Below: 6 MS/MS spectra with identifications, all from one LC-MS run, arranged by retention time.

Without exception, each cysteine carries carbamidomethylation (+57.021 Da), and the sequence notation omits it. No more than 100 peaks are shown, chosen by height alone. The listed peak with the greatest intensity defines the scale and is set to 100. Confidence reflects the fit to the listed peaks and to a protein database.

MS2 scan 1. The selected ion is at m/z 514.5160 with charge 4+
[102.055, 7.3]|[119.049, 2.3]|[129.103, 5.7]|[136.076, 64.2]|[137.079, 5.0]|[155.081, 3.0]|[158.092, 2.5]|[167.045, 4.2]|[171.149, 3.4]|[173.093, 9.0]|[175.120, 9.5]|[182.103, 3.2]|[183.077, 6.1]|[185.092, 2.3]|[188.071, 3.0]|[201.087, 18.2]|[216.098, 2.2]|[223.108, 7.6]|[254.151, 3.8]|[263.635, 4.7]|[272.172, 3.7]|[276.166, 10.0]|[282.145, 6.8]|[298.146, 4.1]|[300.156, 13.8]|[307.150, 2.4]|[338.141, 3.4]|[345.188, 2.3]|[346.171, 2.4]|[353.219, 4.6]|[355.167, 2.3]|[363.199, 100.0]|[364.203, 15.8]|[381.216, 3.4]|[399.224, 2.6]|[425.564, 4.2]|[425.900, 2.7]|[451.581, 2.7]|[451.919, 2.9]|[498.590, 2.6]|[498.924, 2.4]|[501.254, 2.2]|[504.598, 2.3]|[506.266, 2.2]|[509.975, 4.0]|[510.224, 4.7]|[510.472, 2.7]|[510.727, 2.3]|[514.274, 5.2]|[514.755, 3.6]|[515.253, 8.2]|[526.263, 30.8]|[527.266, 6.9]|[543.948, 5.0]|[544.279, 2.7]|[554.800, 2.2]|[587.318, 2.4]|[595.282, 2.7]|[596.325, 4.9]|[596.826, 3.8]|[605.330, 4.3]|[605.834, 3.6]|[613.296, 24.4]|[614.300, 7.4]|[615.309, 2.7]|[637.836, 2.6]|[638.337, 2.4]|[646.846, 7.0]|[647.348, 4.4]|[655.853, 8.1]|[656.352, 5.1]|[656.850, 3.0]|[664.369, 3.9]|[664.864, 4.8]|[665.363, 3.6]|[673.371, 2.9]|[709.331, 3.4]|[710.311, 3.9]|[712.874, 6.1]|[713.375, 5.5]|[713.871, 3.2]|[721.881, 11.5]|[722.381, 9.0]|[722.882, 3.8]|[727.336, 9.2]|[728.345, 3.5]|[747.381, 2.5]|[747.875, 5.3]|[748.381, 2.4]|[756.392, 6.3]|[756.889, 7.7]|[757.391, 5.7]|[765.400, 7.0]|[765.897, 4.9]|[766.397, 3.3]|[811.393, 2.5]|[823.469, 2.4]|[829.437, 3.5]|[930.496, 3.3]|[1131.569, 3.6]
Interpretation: EAVVGKKEPSTTTNSYSTR, confident, 99%
PTMs: none
Elemental formula: C86H143N25O33
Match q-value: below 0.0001
Interpreted peaks: 102.055 = a1, 136.076 = immonium Y, 137.079 = immonium Y iso1, 158.092 = y1-NH3, 173.093 = a2, 175.120 = y1, 182.103 = y3 2+, 183.077 = b2-H2O, 185.092 = internal PS, 201.087 = b2, 216.098 = internal TN, 263.635 = y4 2+, 276.166 = y2, 282.145 = b3-H2O, 298.146 = y5-H2O 2+, 300.156 = b3, 307.150 = y5 2+, 345.188 = y3-H2O, 346.171 = y3-NH3, 355.167 = y6-H2O 2+, 363.199 = y3, 364.203 = y3 iso1, 381.216 = b4-H2O, 399.224 = b4, 526.263 = y4, 527.266 = y4 iso1, 554.800 = b11-H2O 2+, 595.282 = y5-H2O, 605.330 = b12-H2O 2+, 605.834 = b12-H2O 2+ iso1, 613.296 = y5, 614.300 = y5 iso1, 615.309 = y5 iso2, 655.853 = b13-H2O 2+, 656.352 = b13-H2O 2+ iso1, 656.850 = b13-H2O 2+ iso2, 664.864 = b13 2+, 665.363 = b13 2+ iso1, 709.331 = y6-H2O, 710.311 = y6-NH3, 712.874 = b14-H2O 2+, 713.375 = b14-H2O 2+ iso1, 713.871 = b14-H2O 2+ iso2, 721.881 = b14 2+, 722.381 = b14 2+ iso1, 722.882 = b14 2+ iso2, 727.336 = y6, 728.345 = y6 iso1, 756.392 = b15-H2O 2+, 756.889 = b15-NH3 2+, 757.391 = b15-NH3 2+ iso1, 765.400 = b15 2+, 765.897 = b15 2+ iso1, 766.397 = b15 2+ iso2, 823.469 = b8-H2O

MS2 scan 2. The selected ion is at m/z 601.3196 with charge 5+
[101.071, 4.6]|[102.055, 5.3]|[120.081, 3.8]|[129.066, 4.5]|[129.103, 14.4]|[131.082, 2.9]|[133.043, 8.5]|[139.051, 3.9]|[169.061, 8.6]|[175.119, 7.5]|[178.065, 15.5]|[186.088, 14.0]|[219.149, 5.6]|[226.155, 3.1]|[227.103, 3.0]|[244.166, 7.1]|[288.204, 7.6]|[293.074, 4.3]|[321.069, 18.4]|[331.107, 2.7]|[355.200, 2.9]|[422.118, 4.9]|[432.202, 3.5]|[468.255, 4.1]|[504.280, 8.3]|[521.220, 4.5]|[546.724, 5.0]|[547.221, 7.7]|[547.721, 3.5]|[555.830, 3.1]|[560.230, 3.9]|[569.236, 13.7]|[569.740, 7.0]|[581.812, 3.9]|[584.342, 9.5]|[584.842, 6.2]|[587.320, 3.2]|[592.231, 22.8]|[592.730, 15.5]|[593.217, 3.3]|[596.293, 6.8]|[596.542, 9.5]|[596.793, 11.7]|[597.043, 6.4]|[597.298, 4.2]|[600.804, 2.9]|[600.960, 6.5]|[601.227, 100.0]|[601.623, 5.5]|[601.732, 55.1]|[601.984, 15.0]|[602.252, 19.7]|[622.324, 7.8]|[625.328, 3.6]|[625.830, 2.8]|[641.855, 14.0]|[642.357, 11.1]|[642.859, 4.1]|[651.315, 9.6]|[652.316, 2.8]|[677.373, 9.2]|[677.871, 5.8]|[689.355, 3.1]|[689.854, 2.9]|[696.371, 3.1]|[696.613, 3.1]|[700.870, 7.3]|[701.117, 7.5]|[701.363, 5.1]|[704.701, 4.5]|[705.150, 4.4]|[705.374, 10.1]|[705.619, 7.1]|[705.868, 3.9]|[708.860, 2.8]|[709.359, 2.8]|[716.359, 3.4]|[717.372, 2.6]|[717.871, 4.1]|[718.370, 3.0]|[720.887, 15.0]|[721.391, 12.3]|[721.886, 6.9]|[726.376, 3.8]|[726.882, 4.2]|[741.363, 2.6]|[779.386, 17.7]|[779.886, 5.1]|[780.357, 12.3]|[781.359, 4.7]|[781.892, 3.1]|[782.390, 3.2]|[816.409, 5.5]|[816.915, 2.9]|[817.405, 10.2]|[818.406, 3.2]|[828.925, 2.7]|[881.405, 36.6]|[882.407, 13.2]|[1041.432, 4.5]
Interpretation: GQPEKPTKPPASESQSADGPVDKDAIKPK, probable, 90%
PTMs: none
Elemental formula: C129H212N36O46
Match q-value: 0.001
Interpreted peaks: 101.071 = immonium Q, 102.055 = immonium E, 129.103 = y1-H2O, 169.061 = b2-NH3, 186.088 = b2, 226.155 = y2-H2O, 244.166 = y2, 555.830 = y10 2+, 584.342 = y11 2+, 584.842 = y11 2+ iso1, 641.855 = y12 2+, 642.357 = y12 2+ iso1, 642.859 = y12 2+ iso2, 677.373 = y13 2+, 677.871 = y13 2+ iso1, 708.860 = b14-H2O 2+, 709.359 = b14-H2O 2+ iso1, 717.871 = b14 2+, 718.370 = b14 2+ iso1, 720.887 = y14 2+, 721.391 = y14 2+ iso1, 721.886 = y14 2+ iso2, 781.892 = b15 2+, 782.390 = b15 2+ iso1
Likely interfering peptide: CCTEM(ox)SELR/2 at m/z 601.24, with 175.119 = y1, 288.204 = y2, 321.069 = b2, 422.118 = b3, 504.280 = y4, 651.315 = y5, 780.357 = y6, 881.405 = y7, 1041.432 = y8

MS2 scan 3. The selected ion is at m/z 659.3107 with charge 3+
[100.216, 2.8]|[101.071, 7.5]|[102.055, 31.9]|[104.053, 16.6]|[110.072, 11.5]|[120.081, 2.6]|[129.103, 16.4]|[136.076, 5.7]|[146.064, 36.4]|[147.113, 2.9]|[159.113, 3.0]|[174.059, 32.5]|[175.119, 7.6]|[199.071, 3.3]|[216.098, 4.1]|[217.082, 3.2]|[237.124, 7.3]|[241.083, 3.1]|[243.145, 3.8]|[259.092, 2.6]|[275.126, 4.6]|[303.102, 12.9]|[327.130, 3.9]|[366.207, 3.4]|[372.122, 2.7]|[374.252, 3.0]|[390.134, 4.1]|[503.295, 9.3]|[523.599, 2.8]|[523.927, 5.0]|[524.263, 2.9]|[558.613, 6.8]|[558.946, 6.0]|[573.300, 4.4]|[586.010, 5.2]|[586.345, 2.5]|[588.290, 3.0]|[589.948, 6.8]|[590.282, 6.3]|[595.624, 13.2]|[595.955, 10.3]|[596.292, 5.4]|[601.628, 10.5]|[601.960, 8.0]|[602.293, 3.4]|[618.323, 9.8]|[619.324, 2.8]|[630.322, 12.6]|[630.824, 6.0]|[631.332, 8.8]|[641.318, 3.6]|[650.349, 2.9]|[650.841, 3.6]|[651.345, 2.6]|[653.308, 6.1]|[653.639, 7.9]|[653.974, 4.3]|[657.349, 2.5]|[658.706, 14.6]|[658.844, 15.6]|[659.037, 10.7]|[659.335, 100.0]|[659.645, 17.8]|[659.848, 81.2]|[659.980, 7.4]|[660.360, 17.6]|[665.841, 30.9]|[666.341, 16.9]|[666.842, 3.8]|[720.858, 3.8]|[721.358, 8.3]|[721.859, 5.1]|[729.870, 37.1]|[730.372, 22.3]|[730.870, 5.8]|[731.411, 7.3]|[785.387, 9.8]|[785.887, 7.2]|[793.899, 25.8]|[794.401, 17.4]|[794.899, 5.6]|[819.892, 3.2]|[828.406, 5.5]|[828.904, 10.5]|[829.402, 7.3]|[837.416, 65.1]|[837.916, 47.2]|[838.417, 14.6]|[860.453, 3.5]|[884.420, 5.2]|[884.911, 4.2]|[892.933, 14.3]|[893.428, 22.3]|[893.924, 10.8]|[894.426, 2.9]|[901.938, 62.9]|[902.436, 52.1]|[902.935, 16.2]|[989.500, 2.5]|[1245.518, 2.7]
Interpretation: (ac)-MESQQANREELDEKAR, confident, 99%
PTMs: acetylation on the N-terminus
Elemental formula: C78H130N26O32S
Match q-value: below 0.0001
Interpreted peaks: 101.071 = immonium Q, 102.055 = immonium E, 104.053 = immonium M, 146.064 = a1, 174.059 = b1, 175.119 = y1, 199.071 = internal ES-H2O, 216.098 = internal SQ, 217.082 = internal ES, 241.083 = internal EE-H2O, 243.145 = y4-H2O 2+, 259.092 = internal EE, 303.102 = b2, 366.207 = y6 2+, 372.122 = b3-H2O, 374.252 = y3, 390.134 = b3, 503.295 = y4, 558.613 = y14 3+, 558.946 = y14 3+ iso1, 573.300 = y9 2+, 601.628 = y15 3+, 601.960 = y15 3+ iso1, 602.293 = y15 3+ iso2, 618.323 = y5, 619.324 = y5 iso1, 630.322 = y10 2+, 630.824 = y10 2+ iso1, 653.308 = prec-H2O 3+, 653.639 = prec-H2O 3+ iso1, 653.974 = prec-H2O 3+ iso2, 665.841 = y11 2+, 666.341 = y11 2+ iso1, 666.842 = y11 2+ iso2, 720.858 = y12-H2O 2+, 721.358 = y12-NH3 2+, 721.859 = y12-NH3 2+ iso1, 729.870 = y12 2+, 730.372 = y12 2+ iso1, 730.870 = y12 2+ iso2, 731.411 = y6, 785.387 = y13-NH3 2+, 785.887 = y13-NH3 2+ iso1, 793.899 = y13 2+, 794.401 = y13 2+ iso1, 794.899 = y13 2+ iso2, 828.406 = y14-H2O 2+, 828.904 = y14-NH3 2+, 829.402 = y14-NH3 2+ iso1, 837.416 = y14 2+, 837.916 = y14 2+ iso1, 838.417 = y14 2+ iso2, 860.453 = y7, 892.933 = y15-H2O 2+, 893.428 = y15-NH3 2+, 893.924 = y15-NH3 2+ iso1, 894.426 = y15-NH3 2+ iso2, 901.938 = y15 2+, 902.436 = y15 2+ iso1, 902.935 = y15 2+ iso2, 989.500 = y8, 1245.518 = b10

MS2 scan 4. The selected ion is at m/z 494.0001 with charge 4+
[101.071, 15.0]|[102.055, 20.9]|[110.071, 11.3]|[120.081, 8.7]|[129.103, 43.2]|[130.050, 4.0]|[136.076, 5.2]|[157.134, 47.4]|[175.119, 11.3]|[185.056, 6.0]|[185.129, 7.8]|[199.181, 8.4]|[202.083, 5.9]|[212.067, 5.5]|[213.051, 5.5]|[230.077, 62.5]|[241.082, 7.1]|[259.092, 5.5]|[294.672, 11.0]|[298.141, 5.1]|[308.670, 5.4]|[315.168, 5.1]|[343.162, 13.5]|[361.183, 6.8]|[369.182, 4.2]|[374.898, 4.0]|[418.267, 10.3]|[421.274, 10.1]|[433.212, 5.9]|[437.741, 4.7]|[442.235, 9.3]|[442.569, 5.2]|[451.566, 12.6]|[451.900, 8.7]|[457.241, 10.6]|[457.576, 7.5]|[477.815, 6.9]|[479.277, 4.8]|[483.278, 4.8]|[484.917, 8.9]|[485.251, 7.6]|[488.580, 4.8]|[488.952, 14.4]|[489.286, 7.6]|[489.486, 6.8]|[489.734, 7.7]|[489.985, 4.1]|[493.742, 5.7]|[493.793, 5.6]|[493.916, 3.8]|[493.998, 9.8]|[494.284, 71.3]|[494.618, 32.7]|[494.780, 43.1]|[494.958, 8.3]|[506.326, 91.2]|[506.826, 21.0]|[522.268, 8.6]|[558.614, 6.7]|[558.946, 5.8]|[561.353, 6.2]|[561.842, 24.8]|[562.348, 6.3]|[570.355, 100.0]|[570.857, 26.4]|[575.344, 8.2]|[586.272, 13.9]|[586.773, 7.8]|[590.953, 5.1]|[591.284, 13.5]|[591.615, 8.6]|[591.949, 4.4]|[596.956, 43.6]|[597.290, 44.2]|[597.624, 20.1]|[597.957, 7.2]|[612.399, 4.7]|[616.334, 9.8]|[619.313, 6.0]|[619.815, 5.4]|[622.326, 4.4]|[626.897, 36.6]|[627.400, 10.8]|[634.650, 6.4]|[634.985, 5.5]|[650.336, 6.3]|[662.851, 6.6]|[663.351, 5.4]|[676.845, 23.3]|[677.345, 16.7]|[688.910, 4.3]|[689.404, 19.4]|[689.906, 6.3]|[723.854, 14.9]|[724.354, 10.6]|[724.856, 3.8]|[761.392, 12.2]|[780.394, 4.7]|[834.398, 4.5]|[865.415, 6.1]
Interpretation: AIDNIFKHEASEEKGER, confident, 99%
PTMs: none
Elemental formula: C84H133N25O30
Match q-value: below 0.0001
Interpreted peaks: 102.055 = immonium E, 110.071 = immonium H, 120.081 = immonium F, 157.134 = a2, 175.119 = y1, 185.129 = b2, 315.168 = internal EKG, 343.162 = internal IDN, 361.183 = y3, 493.998 = prec 4+, 558.614 = y14 3+, 558.946 = y14 3+ iso1, 586.272 = y10 2+, 586.773 = y10 2+ iso1, 596.956 = y15 3+, 597.290 = y15 3+ iso1, 597.624 = y15 3+ iso2, 597.957 = y15 3+ iso3, 634.650 = y16 3+, 634.985 = y16 3+ iso1, 723.854 = y12 2+, 724.354 = y12 2+ iso1, 724.856 = y12 2+ iso2, 780.394 = y13 2+, 834.398 = y7

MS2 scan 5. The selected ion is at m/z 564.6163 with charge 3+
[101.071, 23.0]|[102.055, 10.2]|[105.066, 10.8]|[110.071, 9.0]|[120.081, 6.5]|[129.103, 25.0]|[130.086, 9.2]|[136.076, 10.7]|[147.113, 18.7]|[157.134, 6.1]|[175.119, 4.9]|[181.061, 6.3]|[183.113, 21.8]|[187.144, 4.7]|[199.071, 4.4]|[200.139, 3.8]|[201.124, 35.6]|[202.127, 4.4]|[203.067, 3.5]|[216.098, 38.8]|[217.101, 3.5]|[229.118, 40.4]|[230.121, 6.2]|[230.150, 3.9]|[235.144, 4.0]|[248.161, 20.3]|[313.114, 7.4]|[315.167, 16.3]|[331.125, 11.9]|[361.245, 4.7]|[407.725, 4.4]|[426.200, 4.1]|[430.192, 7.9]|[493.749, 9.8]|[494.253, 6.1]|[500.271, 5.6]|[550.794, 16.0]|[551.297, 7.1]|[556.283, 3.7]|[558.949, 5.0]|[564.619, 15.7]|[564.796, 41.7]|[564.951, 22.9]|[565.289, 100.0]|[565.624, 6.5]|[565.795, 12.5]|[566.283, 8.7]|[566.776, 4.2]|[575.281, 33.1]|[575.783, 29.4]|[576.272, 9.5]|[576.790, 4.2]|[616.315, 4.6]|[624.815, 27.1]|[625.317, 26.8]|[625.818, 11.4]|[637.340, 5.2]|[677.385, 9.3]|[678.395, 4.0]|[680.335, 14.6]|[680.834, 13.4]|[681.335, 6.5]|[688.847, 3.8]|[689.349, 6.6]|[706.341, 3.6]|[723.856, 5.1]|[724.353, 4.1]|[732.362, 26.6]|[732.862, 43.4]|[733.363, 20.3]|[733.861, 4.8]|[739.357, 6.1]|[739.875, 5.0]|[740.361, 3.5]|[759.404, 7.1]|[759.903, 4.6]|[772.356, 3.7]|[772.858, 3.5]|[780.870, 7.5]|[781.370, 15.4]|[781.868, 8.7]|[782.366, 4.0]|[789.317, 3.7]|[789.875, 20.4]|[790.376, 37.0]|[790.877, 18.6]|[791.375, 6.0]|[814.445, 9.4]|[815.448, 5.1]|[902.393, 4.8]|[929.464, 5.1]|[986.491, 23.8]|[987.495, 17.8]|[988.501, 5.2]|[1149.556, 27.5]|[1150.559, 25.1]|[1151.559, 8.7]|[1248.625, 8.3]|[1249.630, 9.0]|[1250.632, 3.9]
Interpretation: LDSQVYGDHTSQITK, confident, 99%
PTMs: none
Elemental formula: C72H114N20O27
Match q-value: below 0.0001
Interpreted peaks: 101.071 = immonium Q, 110.071 = immonium H, 129.103 = y1-H2O, 130.086 = y1-NH3, 136.076 = immonium Y, 147.113 = y1, 201.124 = a2, 202.127 = a2 iso1, 203.067 = internal DS, 216.098 = internal SQ, 217.101 = internal SQ iso1, 229.118 = b2, 230.121 = b2 iso1, 230.150 = y2-H2O, 248.161 = y2, 313.114 = internal DSQ-H2O, 315.167 = internal SQV, 331.125 = internal DSQ, 361.245 = y3, 407.725 = y7 2+, 426.200 = b4-H2O, 430.192 = internal DSQV, 493.749 = y9 2+, 494.253 = y9 2+ iso1, 575.281 = y10 2+, 575.783 = y10 2+ iso1, 624.815 = y11 2+, 625.317 = y11 2+ iso1, 625.818 = y11 2+ iso2, 677.385 = y6, 680.335 = y12-NH3 2+, 680.834 = y12-NH3 2+ iso1, 681.335 = y12-NH3 2+ iso2, 688.847 = y12 2+, 706.341 = b6, 732.362 = y13 2+, 732.862 = y13 2+ iso1, 733.363 = y13 2+ iso2, 733.861 = y13 2+ iso3, 780.870 = y14-H2O 2+, 789.875 = y14 2+, 790.376 = y14 2+ iso1, 790.877 = y14 2+ iso2, 791.375 = y14 2+ iso3, 814.445 = y7, 815.448 = y7 iso1, 929.464 = y8, 986.491 = y9, 987.495 = y9 iso1, 988.501 = y9 iso2, 1149.556 = y10, 1150.559 = y10 iso1, 1151.559 = y10 iso2, 1248.625 = y11, 1249.630 = y11 iso1, 1250.632 = y11 iso2

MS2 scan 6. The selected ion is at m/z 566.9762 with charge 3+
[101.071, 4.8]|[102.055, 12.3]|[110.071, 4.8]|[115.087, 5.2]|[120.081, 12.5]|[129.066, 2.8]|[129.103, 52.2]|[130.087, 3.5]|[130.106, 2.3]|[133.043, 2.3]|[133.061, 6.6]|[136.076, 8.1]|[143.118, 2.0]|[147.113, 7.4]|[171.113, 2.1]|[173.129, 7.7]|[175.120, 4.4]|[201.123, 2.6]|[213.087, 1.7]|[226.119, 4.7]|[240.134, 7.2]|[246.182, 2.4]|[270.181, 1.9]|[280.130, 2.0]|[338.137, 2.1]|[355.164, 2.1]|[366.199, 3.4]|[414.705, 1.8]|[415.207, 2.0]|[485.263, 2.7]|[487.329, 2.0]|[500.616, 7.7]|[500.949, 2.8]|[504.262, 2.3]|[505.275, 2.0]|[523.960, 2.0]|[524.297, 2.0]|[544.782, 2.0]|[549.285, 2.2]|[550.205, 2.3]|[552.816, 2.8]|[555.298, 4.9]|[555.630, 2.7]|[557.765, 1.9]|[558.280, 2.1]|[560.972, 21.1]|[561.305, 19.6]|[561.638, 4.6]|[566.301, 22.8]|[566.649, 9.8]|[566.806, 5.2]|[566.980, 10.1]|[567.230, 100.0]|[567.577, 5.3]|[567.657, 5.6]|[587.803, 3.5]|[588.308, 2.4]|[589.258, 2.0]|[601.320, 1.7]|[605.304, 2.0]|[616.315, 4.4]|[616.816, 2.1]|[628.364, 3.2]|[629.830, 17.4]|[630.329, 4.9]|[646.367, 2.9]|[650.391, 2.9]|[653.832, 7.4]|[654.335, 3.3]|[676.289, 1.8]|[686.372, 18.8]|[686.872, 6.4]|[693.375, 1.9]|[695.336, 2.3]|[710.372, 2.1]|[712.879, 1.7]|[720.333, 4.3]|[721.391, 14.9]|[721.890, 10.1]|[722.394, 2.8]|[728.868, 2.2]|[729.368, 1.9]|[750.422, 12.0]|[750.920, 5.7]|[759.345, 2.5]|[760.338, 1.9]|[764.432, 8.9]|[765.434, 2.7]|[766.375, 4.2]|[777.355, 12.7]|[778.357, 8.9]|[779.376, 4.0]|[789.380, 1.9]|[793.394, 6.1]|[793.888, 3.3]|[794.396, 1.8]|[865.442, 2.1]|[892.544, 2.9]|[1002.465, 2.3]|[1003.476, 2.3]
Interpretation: EKGEYSLKNYLQVK, confident, 99%
PTMs: none
Elemental formula: C77H123N19O24
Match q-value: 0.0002
Interpreted peaks: 101.071 = immonium Q, 102.055 = a1, 129.103 = y1-H2O, 130.087 = y1-NH3, 130.106 = y1-H2O iso1, 136.076 = immonium Y, 147.113 = y1, 240.134 = b2-H2O, 246.182 = y2, 487.329 = y4, 523.960 = y13 3+, 524.297 = y13 3+ iso1, 560.972 = prec-H2O 3+, 561.305 = prec-H2O 3+ iso1, 561.638 = prec-H2O 3+ iso2, 566.980 = prec 3+, 589.258 = b5-H2O, 628.364 = y10 2+, 650.391 = y5, 676.289 = b6-H2O, 712.879 = y12-NH3 2+, 721.391 = y12 2+, 721.890 = y12 2+ iso1, 722.394 = y12 2+ iso2, 764.432 = y6, 765.434 = y6 iso1, 789.380 = b7-H2O

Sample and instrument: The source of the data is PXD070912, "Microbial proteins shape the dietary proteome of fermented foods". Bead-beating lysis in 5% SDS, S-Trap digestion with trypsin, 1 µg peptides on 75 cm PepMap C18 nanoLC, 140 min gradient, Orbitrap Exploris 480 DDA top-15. Conditions of this sample: material: tempeh; extract: SDS lysate, S-Trap tryptic peptides. Proteolysis: trypsin. The instrument was Orbitrap Exploris 480, and the fragmentation method was HCD.